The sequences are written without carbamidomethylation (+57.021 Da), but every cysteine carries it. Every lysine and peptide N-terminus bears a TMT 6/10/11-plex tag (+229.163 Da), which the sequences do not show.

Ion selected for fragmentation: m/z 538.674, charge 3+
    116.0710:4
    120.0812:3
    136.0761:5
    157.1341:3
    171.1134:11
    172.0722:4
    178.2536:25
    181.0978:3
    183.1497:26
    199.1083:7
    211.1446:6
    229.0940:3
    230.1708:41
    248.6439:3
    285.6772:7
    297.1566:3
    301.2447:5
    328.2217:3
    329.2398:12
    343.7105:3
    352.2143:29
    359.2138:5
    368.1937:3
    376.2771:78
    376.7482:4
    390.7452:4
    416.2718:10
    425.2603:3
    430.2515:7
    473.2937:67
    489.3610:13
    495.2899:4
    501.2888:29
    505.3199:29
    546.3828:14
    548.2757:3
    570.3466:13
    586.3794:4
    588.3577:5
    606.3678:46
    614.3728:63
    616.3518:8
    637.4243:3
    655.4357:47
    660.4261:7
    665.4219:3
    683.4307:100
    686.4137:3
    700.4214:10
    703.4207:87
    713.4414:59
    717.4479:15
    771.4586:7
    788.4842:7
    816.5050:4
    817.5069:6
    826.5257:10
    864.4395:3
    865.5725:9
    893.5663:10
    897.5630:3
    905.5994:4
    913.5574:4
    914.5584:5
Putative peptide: EAALVLAGNGIK (99%)
Chemical formula: C67[13C]8H130N16[15N]2O20
Theoretical neutral mass: 1612.9918 Da
Intensity explained: 43%
Bond coverage: 11 of 11
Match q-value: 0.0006
Species: Desulfitobacterium hafniense
Observed mass: 1613.000 Da
Assigned peaks: internal-GNG = 229.0940; tag ion = 230.1708; b1 = 359.2138; y1 = 376.2771; b2 = 430.2515; a3 = 473.2937; y2 = 489.3610; b3 = 501.2888; y3 = 546.3828; a4 = 586.3794; b4 = 614.3728; y4 = 660.4261; y5-NH3 = 700.4214; b5 = 713.4414; y5 = 717.4479; y6-NH3 = 771.4586; y6 = 788.4842; b6 = 826.5257; b7 = 897.5630

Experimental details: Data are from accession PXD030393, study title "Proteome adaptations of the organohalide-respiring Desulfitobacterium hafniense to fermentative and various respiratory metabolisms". Material from Desulfitobacterium hafniense DCB-2 was analysed. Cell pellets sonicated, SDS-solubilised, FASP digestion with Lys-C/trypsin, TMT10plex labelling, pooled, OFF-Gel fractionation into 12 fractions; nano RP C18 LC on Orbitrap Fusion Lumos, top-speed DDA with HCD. Sample details: strain: DCB-2; material: cells; extract: OFF-Gel peptide fraction; fraction: 03. Enzyme used for proteolysis: trypsin. Which instrument and fragmentation? Orbitrap Fusion Lumos and HCD.